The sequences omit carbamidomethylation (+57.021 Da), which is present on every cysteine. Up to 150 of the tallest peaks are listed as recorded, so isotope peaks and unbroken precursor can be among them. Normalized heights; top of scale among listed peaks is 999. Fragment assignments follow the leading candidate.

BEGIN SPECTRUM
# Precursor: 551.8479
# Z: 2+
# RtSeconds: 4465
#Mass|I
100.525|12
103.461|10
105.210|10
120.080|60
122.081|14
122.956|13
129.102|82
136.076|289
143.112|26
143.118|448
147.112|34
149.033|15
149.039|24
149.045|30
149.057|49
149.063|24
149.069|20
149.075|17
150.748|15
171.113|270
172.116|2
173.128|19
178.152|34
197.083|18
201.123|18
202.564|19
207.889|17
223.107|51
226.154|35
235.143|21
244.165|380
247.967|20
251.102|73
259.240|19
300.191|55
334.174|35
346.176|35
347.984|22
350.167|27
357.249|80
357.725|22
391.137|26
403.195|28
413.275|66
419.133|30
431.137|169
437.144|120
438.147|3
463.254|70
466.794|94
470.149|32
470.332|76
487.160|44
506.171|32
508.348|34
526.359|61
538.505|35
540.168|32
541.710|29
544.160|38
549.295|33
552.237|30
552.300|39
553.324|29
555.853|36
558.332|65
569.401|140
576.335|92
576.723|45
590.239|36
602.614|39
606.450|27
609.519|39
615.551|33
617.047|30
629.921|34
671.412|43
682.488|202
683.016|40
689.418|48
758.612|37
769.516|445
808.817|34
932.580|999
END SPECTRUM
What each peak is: y1 at 147.112, y2 at 244.165, y3 at 357.249, y4 at 470.332, y5 at 569.401, y6 at 682.488, y7 at 769.516, y8 at 932.580, y8²⁺ at 466.794, b2 at 171.113, b3 at 334.174, y1-H2O at 129.102, y2-H2O at 226.154, b4-H2O at 403.195, a2 at 143.118, int. SL-CO at 173.128, int. SL at 201.123, int. YS-CO at 223.107, int. YS at 251.102, int. SLV at 300.191, int. VYS at 350.167, int. SLVL at 413.275, int. VYSL at 463.254, Y immonium at 136.076, b2 13C at 172.116
Rank 1: AVYSLVLIPK [high, 99%]
PTMs: none
Molecular formula: C54H91N11O13
Theoretical neutral mass: 1101.6798 Da
Precursor error: +1.3 ppm
Intensity explained: 66%
Backbone bonds with an ion: 8 of 9
Protein match: Stearoyl-CoA desaturase 5 (SCD5, Q86SK9)
Residues: 60-69
Residues whose order the peaks leave open: A1-V2

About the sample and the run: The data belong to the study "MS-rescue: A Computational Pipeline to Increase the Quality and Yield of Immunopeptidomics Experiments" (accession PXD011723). The sample was prepared from Homo sapiens. Sample details: strain: Jurkat; material: cells; health: T-cell acute lymphoblastic leukemia; treatment: lysis with Triton X-100; dose: 0.113% (w/v); detergent concentration: high relative to critical micelle concentration; extract: HLA class I immunoprecipitation (W6/32); fraction: pooled even fractions. No protease was used to prepare these peptides. Instrument used: Orbitrap Fusion Lumos.